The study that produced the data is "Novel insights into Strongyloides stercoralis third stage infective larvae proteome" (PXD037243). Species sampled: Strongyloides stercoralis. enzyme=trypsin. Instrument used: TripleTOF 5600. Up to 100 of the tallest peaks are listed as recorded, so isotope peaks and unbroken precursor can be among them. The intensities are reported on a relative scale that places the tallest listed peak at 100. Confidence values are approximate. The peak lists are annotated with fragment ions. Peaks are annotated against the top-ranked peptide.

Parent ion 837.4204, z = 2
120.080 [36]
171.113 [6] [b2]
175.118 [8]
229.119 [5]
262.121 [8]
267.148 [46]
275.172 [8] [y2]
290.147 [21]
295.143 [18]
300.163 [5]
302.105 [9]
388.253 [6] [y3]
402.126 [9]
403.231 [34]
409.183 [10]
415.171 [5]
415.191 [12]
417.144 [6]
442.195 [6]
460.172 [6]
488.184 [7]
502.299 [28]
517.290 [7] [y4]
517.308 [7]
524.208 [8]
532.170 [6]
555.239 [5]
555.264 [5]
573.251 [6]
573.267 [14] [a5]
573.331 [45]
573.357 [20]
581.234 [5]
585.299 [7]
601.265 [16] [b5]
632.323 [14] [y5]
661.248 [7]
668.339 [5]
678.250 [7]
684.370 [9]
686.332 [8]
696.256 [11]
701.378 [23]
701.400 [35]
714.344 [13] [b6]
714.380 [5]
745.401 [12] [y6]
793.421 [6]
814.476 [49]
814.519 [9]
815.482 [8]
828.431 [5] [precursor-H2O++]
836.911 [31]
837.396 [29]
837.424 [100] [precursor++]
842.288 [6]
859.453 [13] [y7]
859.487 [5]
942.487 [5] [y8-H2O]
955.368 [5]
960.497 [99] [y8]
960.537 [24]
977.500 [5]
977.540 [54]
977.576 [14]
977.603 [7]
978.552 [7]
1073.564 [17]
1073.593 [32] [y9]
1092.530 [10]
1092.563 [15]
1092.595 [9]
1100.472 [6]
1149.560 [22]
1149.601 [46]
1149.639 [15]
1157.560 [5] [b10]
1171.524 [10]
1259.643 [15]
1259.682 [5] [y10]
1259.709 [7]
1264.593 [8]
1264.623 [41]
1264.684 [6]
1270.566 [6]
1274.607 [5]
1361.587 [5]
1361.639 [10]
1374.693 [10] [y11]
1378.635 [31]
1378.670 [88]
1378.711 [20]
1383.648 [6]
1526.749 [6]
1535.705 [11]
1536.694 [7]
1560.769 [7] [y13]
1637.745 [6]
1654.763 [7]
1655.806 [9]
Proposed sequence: IGEDWITNLDELQK (prob. 0.99)
Error: -2.7 ppm
Cleavages seen: 12 of 13
Precursor neutral mass: 1672.826 Da
Residues the ladder does not order: Q13-K14